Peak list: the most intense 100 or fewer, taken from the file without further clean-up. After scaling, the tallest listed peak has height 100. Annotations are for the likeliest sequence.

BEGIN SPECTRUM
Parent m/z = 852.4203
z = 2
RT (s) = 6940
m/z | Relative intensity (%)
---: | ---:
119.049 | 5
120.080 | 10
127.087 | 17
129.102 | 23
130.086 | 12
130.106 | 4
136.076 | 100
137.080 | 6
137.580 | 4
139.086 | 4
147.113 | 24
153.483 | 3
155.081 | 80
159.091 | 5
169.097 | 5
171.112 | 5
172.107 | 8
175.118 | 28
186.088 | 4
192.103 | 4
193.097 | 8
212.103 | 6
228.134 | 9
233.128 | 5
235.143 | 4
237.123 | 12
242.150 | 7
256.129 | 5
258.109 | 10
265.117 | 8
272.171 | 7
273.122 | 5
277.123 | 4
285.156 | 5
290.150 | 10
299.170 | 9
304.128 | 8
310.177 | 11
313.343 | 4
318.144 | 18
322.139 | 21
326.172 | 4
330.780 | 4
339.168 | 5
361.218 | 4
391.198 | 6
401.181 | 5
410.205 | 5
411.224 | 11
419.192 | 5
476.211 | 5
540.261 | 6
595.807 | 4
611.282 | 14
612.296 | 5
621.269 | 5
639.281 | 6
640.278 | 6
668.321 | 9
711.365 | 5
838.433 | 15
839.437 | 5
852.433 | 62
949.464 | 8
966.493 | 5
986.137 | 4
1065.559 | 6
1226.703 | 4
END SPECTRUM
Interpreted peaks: 147.113 y1 +K | 310.177 y2 +Y | 411.224 y3 +T | 540.261 y4 +E | 668.321 y5 +Q | 838.433 y7 +GL | 966.493 y8 +Q | 1065.559 y9 +V | 155.081 b2 +PG | 318.144 b3 +Y | 419.192 b4 +T | 476.211 b5 +G | 639.281 b6 +Y | 129.102 y1-18 | 130.086 y1-17 | 949.464 y8-17 | 401.181 b4-18 | 621.269 b6-18 | 127.087 a2 | 290.150 a3 | 391.198 a4 | 611.282 a6 | 171.112 int. GL | 186.088 int. QG | 228.134 int. VQ | 237.123 int. YT-28 | 242.150 int. LQ | 258.109 int. QE | 265.117 int. YT | 285.156 int. VQG | 299.170 int. QGL | 304.128 int. GYT-18 | 322.139 int. GYT | 136.076 imm. Y | 130.106 y1-18+i | 137.080 imm. Y+i | 839.437 y7+i
Interpretation: PGYTGYVQGLQETYK (confidence 0.99)
Calculated mass: 1702.8203 Da; Mass error: +3.4 ppm; Share of listed intensity explained: 68%; Backbone bonds with an ion: 12 of 14; Species: Chlamydomonas reinhardtii; Peptide ends: one end was not made by the enzyme; Residues the ladder does not order: P1-G2, G9-L10

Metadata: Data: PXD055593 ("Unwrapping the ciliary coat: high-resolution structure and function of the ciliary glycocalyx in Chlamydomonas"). Organism of origin: Chlamydomonas reinhardtii. Recorded for this sample: strain: M32; genotype: wild type; material: isolated cilia. The digest was prepared with trypsin. Instrument: Q Exactive HF (fragmentation by HCD).